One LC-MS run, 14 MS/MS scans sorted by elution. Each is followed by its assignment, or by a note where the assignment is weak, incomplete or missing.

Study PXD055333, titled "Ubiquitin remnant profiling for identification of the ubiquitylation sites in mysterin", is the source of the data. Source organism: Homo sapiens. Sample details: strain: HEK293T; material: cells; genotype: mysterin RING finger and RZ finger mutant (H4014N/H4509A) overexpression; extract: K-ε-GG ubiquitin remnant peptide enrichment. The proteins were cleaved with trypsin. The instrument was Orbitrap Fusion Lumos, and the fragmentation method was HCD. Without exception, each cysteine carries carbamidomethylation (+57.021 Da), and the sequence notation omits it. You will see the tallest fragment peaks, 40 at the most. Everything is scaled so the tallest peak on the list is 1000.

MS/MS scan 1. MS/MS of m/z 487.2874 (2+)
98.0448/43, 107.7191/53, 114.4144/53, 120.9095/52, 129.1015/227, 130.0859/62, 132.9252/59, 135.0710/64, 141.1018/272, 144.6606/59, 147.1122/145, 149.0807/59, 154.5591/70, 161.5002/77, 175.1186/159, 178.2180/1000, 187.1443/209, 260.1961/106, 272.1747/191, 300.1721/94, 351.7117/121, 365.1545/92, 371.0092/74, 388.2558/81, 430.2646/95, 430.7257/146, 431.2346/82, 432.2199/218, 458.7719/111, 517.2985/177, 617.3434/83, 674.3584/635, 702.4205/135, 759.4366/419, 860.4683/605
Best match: LTK[GG]EQLK
Assignment confidence: high, 98%
Other possibilities: none found
Mass error: -0.2 ppm
Explained intensity: 23%
Measured neutral mass: 972.560 Da
Explained peaks:
759.44: y_5
129.10: y_1-H2O
187.14: a_2
517.30: y_4
147.11: y_1
260.20: y_2
388.26: y_3
130.09: y_1-NH3

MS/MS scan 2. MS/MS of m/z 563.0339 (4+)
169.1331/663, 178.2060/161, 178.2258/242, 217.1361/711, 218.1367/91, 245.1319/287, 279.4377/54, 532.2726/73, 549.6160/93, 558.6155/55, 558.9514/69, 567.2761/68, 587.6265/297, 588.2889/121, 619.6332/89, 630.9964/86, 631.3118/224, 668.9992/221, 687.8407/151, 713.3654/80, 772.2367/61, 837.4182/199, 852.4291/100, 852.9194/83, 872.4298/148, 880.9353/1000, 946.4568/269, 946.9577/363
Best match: no reliable match
Measured neutral mass: 2248.106 Da

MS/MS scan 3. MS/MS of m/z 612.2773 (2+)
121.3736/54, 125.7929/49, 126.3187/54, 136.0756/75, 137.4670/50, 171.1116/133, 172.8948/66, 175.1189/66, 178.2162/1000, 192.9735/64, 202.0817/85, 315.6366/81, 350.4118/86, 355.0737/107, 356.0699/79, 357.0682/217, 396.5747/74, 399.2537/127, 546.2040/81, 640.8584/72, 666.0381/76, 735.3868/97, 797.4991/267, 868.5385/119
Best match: no peptide assigned
Measured neutral mass: 1222.540 Da

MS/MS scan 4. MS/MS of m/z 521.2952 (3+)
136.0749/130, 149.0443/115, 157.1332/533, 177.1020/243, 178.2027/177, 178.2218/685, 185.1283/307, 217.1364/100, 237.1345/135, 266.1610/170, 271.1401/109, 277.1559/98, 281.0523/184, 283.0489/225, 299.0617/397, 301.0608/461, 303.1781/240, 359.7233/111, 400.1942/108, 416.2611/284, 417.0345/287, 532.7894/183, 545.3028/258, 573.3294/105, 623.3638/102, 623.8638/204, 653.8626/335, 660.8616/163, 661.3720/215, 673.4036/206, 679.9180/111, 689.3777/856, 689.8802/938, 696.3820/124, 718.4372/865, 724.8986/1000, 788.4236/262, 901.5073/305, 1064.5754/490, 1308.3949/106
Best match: LAAK[GG]YLDKELAGR
Assignment confidence: high, 99%
Other possibilities: none found
Mass error: +0.9 ppm
Explained intensity: 56%
Source protein: Golgi-associated PDZ and coiled-coil motif-containing protein (GOPC, Q9HD26)
Measured neutral mass: 1560.864 Da
Explained peaks:
724.90: y_12++
689.88: y_11++ iso1
689.38: y_11++
157.13: a_2
1064.58: y_9
653.86: y_10++
185.13: b_2
901.51: y_8
416.26: y_4
788.42: y_7
545.30: y_5
303.18: y_3
661.37: b_5
673.40: y_6
532.79: y_9++
136.07: imm Y
277.16: int. YL

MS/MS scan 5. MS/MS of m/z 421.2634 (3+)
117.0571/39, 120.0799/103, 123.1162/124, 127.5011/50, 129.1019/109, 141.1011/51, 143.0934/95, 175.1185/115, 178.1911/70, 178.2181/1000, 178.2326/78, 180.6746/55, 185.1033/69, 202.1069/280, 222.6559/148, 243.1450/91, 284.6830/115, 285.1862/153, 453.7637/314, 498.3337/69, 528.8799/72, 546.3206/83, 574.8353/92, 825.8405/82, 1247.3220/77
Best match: unassigned
Measured neutral mass: 1260.768 Da

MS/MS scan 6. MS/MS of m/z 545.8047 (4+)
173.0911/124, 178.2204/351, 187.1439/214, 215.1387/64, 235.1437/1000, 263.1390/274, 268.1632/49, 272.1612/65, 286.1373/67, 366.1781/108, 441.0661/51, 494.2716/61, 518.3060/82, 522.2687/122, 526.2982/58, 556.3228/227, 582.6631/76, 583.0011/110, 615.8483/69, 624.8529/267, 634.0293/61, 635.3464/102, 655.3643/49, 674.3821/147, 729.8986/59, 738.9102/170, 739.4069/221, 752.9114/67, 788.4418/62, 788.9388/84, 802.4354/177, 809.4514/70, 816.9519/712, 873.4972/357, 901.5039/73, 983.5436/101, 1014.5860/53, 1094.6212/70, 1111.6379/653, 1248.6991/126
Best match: unknown
Measured neutral mass: 2179.190 Da

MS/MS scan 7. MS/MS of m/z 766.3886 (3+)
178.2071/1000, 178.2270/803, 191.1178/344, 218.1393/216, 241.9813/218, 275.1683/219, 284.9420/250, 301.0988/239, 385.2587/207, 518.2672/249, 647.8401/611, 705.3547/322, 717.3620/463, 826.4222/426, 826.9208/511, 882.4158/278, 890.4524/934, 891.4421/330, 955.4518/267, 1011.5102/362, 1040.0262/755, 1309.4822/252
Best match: unidentified
Measured neutral mass: 2296.144 Da

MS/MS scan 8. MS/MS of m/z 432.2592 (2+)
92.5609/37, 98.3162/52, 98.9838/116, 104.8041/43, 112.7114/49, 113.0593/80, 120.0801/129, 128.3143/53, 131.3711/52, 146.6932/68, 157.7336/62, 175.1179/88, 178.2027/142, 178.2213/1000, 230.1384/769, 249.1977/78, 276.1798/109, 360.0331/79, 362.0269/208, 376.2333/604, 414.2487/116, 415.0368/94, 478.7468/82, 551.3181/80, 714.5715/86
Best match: unknown
Measured neutral mass: 862.504 Da

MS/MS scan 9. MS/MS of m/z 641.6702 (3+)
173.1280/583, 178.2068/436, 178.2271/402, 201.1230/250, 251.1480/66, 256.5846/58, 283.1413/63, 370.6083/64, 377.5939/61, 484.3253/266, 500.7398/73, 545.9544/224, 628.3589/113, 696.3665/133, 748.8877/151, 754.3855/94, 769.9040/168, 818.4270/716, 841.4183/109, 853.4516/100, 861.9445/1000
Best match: none found
Measured neutral mass: 1921.989 Da

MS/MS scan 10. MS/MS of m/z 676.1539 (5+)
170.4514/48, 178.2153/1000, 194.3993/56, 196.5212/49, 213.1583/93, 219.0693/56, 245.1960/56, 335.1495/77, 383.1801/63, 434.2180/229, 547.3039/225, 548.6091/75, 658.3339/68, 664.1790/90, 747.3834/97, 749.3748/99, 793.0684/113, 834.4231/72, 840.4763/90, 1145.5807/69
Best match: unassigned
Measured neutral mass: 3375.733 Da

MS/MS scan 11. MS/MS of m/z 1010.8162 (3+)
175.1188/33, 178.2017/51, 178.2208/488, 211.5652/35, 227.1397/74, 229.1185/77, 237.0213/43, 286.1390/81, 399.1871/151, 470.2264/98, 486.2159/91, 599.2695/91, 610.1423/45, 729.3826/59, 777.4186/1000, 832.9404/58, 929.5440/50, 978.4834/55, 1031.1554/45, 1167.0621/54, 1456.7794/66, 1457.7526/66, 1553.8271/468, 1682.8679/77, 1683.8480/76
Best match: unidentified
Measured neutral mass: 3029.427 Da

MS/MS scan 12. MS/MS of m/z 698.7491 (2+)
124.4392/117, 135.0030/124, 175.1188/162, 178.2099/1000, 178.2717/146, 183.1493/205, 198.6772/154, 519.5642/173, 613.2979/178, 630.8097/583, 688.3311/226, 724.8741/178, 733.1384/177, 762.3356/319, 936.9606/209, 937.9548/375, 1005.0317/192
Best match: no peptide assigned
Measured neutral mass: 1395.484 Da

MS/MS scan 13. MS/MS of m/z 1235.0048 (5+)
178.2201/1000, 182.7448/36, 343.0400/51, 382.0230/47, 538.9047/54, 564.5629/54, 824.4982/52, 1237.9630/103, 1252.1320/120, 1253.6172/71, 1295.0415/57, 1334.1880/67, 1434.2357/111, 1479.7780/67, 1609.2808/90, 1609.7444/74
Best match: not identified
Measured neutral mass: 6169.988 Da

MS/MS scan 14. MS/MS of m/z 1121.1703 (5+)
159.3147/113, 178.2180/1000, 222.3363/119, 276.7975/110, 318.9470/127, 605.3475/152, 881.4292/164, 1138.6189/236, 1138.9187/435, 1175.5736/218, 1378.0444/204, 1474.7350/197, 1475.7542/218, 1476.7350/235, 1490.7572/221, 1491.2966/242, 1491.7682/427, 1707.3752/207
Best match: no peptide assigned
Measured neutral mass: 5600.815 Da